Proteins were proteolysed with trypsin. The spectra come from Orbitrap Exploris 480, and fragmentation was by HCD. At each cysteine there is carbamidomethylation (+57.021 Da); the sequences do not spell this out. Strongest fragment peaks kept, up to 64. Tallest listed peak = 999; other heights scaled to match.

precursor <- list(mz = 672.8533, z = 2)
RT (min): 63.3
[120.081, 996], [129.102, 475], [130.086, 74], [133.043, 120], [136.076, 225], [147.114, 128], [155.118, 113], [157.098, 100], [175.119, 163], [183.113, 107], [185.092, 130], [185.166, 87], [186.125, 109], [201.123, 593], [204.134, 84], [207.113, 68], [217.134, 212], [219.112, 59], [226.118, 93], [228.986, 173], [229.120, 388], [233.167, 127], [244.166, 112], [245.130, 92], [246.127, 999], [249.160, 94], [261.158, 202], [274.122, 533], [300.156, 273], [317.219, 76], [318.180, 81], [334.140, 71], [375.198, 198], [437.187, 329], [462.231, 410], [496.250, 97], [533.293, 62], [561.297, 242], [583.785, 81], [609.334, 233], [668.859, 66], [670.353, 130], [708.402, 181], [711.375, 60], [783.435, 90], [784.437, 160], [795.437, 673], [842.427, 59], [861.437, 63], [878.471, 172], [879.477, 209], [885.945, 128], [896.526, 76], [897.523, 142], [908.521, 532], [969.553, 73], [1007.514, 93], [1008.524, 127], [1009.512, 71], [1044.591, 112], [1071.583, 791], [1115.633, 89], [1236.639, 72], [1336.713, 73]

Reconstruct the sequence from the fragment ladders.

From precursor m/z 672.8533 and charge 2+, the neutral mass comes to 1343.692 Da.

y series, read from the C-terminus, starting from water plus a proton (19.018):
y1 175.119: +156.101 = R
y(n) 496.250: +321.131 = an unassigned stretch
y(n) 609.334: +113.084 = L/I
y(n) 708.402: +99.068 = V
y(n) 795.437: +87.035 = S
y(n) 908.521: +113.084 = L/I
y(n) 1071.583: +163.062 = Y
Difference between MH+ and the last y ion: 273.12 = possibly C(+57.02) + L/I, or S + W (order not shown)

The b series goes from the N-terminus, and its starting value is a proton (1.007):
b2 274.122: +273.115 = possibly C(+57.02) + L/I, or S + W (order not shown)
b3 437.187: +163.065 = Y
b(n) 1007.514: +570.327 = an unassigned stretch
Remaining mass between the last b ion and MH+ - H2O: 319.17 = possibly R + Y (order not shown)

The complement of y 496.250 lies 158.06 from b 1007.514: possibly A + S, or G + T (order not shown)
The complement of y 175.119 lies 163.07 from b 1007.514: Y

Together the steps give [273.115 Da]YLSVL[158.06 Da]YR, with each open stretch written as its mass. I and L are not distinguished.

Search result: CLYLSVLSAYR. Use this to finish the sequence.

- C[Carbamidomethyl]L: calculated 273.115, observed 273.115
- SA: calculated 158.069, observed 158.06
Peptide mass: 1343.691 Da (calculated).

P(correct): 99%
Fragment assignments: 246.127 -> a2, 1071.583 -> y9, 795.437 -> y7, 274.122 -> b2, 908.521 -> y8, 437.187 -> b3, 609.334 -> y5, 136.076 -> imm. Y, 708.402 -> y6, 175.119 -> y1, 133.043 -> a1, 496.250 -> y4, 1007.514 -> b9
Further peaks fit a co-eluting peptide: DLAFLIHTDLGK, charge 2, m/z 671.87; its peaks: 147.114 -> y1, 204.134 -> y2, 229.120 -> b2, 300.156 -> b3, 317.219 -> y3, 533.293 -> y5, 670.353 -> y6, 783.435 -> y7